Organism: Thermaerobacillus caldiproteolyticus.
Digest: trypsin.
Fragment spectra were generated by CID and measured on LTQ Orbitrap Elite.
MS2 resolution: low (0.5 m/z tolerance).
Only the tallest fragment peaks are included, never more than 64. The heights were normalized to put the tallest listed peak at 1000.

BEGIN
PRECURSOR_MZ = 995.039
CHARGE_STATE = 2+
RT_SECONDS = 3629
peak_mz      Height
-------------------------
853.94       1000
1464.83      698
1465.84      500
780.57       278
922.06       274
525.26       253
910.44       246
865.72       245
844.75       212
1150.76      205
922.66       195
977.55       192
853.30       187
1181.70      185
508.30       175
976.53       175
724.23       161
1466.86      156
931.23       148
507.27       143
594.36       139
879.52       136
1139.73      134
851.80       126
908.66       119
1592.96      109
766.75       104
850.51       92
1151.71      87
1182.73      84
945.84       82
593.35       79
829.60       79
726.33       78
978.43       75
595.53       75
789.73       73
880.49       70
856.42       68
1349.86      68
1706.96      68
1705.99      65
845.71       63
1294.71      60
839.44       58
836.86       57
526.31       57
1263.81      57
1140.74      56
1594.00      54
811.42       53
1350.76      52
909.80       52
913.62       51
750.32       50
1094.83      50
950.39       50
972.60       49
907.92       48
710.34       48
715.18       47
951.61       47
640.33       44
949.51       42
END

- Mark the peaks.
  m/z 525.26: y4
m/z 640.33: y5 +D
m/z 850.51: y7 +PI
m/z 1150.76: y10 +GSR
m/z 1263.81: y11 +I
m/z 1705.99: y16
m/z 853.94: y16(2+)
m/z 910.44: y17(2+) +L
m/z 945.84: y18(2+) +A
m/z 726.33: b8
m/z 839.44: b9 +I
m/z 1139.73: b12 +GSR
m/z 1349.86: b14 +PI
m/z 1464.83: b15 +D
m/z 1592.96: b16 +Q
m/z 865.72: b17(2+) +H
m/z 922.06: b18(2+) +L
m/z 507.27: y4-H2O
m/z 508.30: y4-NH3
m/z 844.75: y16-H2O(2+)
m/z 526.31: y4 M+1
m/z 1140.74: b12 M+1
m/z 1151.71: y10 M+1
m/z 1350.76: b14 M+1
m/z 1465.84: b15 M+1
m/z 1594.00: b16 M+1
m/z 1706.96: y16 M+1

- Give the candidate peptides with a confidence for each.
  VALPGGC(cam)AIGSRPIDQHLK (prob. 99%)